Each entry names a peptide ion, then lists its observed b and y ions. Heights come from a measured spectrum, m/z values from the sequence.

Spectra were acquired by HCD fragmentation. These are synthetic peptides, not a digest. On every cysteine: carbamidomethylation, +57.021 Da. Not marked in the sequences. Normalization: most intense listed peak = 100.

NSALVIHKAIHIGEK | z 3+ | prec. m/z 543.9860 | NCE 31
147.113 15 y1
202.082 51 b2
273.119 23 b3
276.155 2 y2
292.164 2 y5^2
333.177 24 y3
386.203 7 b4
446.261 19 y4
448.272 9 y8^2
485.272 1 b5
516.801 64 y9^2
573.343 59 y10^2
583.320 24 y5
622.877 65 y11^2
679.419 79 y12^2
696.404 12 y6
714.938 100 y13^2
735.415 7 b7
742.423 2 b14^2
758.454 45 y14^2
767.441 35 y7
895.536 28 y8
1032.595 23 y9
1145.679 8 y10
1244.747 2 y11

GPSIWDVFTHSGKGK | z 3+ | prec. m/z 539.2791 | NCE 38
147.113 22 y1
155.081 100 b2
204.134 37 y2
242.114 85 b3
307.174 14 y6^2
332.229 8 y3
355.198 5 b4
357.698 12 y7^2
389.251 24 y4
431.233 17 y8^2
476.283 64 y5
480.767 23 y9^2
538.280 26 y10^2
541.277 2 b5
613.342 56 y6
631.320 43 y11^2
656.304 3 b6
687.862 5 y12^2
714.389 57 y7
731.378 7 y13^2
861.458 67 y8
960.526 32 y9
1075.553 47 y10
1261.632 18 y11

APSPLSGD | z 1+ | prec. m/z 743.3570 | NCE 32
169.097 11 b2
256.129 9 b3
278.098 9 y3
353.182 7 b4
391.182 6 y4
466.266 18 b5
488.235 100 y5
553.298 6 b6
575.267 13 y6
672.320 13 y7

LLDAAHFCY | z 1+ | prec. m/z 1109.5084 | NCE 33
342.112 12 y2
342.202 22 b3
413.239 17 b4
484.277 27 b5
489.180 15 y3
621.336 100 b6
626.239 79 y4
883.340 11 y7
928.435 17 b8

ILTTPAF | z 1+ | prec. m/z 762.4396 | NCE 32
166.086 3 y1
227.175 23 b2
237.123 9 y2
328.223 7 b3
334.176 100 y3
429.271 3 b4
435.224 16 y4

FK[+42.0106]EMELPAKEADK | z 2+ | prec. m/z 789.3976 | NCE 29
147.113 9 y1
262.140 12 y2
318.181 85 b2
333.177 15 y3
447.224 54 b3
462.219 13 y4
578.264 13 b4
590.314 5 y5
630.811 4 y11^2
707.307 14 b5
715.863 33 y12^2
716.345 4 b12^2
758.404 100 y7
820.391 13 b6
871.488 35 y8
1000.531 29 y9
1131.571 56 y10
1245.618 5 b10
1260.614 81 y11
1316.656 4 b11
1431.682 8 b12

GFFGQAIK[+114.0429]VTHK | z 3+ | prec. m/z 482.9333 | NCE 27
147.113 3 y1
205.097 17 b2
284.172 4 y2
352.166 2 b3
363.716 2 y5^2
385.219 7 y3
420.259 3 y6^2
455.777 7 y7^2
484.288 8 y4
519.806 6 y8^2
548.317 51 y9^2
621.851 100 y10^2
726.426 20 y5
839.510 11 y6
910.547 15 y7

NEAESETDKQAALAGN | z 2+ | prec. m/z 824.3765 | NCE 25
133.061 11 y1
190.082 8 y2
244.093 68 b2
261.119 42 y3
315.130 32 b3
374.203 26 y4
444.173 30 b4
445.241 11 y5
516.278 4 y6
531.205 7 b5
566.741 11 b10^2
602.260 53 b11^2
637.778 100 b12^2
660.247 12 b6
694.320 69 b13^2
702.834 2 y14^2
729.839 38 b14^2
758.350 13 b15^2
761.295 8 b7
772.431 4 y8
876.322 7 b8
887.458 5 y9
988.506 11 y10
1004.417 4 b9
1117.548 7 y11
1132.475 12 b10
1203.512 23 b11
1204.580 23 y12
1274.550 55 b12
1333.623 10 y13
1387.634 29 b13
1404.660 9 y14
1458.671 3 b14